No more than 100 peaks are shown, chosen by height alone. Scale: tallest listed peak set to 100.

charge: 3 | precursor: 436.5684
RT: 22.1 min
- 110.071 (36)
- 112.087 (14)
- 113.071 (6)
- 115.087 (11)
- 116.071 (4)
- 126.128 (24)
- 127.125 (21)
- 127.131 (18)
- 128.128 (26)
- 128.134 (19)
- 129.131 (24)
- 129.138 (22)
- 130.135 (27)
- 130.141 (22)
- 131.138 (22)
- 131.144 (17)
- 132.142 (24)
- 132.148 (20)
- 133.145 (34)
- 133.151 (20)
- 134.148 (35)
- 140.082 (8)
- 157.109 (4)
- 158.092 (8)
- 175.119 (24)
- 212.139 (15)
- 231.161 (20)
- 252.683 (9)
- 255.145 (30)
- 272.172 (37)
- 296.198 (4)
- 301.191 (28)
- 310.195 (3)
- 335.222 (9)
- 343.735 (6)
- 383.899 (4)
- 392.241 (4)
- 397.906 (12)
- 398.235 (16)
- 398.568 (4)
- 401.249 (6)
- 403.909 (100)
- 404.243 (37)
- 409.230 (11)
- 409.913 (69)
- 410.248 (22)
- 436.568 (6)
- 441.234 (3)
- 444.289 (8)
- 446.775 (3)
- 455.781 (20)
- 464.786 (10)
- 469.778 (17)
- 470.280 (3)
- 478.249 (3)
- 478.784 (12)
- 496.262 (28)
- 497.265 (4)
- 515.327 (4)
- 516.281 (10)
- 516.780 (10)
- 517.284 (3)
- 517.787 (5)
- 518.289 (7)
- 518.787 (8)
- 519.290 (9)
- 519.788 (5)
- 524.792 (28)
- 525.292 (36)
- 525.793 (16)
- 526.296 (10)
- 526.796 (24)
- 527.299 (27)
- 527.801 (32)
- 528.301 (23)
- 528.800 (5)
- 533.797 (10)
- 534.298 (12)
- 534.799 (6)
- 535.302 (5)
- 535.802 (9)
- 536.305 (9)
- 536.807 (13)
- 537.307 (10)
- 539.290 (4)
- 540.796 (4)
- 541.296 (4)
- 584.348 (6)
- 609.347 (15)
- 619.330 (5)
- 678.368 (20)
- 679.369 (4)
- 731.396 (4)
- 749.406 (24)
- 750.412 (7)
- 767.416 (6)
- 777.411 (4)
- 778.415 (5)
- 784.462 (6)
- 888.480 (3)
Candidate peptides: {"[TMTpro]-RAS[Phospho]LSHPR": "high, 99%"}
Modifications: a TMTpro tag on the N-terminus and phosphorylation on S3; Molecular formula: C46[13C]7H92N17[15N]2O17P; Monoisotopic mass: 1306.6832 Da; Matched intensity: 57%; Bond coverage: 6 of 7; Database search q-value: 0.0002; From protein: Progranulin (GRN, P28799); Protein positions: 433-440; Observed mass: 1306.683 Da; Order not fixed by the main ion series: A2-S3
Annotation:
110.071 immonium H
112.087 immonium R-NH3
126.128 reporter
127.125 reporter
127.131 reporter
128.128 reporter
128.134 reporter
129.131 reporter
129.138 reporter
130.135 reporter
130.141 reporter
131.138 reporter
131.144 reporter
132.142 reporter
132.148 reporter
133.145 reporter
133.151 reporter
134.148 reporter
157.109 y1-H2O
158.092 y1-NH3
175.119 y1
231.161 b1++
255.145 y2-NH3
272.172 y2
301.191 b3-H3PO4++
401.249 b5-H3PO4++
403.909 prec-H3PO4+++
404.243 prec-H3PO4+++ 13C
409.230 y3
436.568 prec+++
441.234 b5-H2O++
469.778 b6-H3PO4++
470.280 b6-H3PO4++ 13C
478.249 y4-H2O
496.262 y4
497.265 y4 13C
515.327 b2-NH3
609.347 y5
678.368 y6-H3PO4
679.369 y6-H3PO4 13C
749.406 y7-H3PO4
750.412 y7-H3PO4 13C

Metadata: Derived from Homo sapiens. Sample details: strain: HEC-50B; material: cells; time: 12 days culture; extract: phosphopeptides (Fe-NTA enrichment); mixed conditions: wild type and MAPK14 knockout, 2D monolayer and 3D spheroid; fraction: 1. The protease used was trypsin. Precursors were fragmented using HCD; instrument: Orbitrap Exploris 480.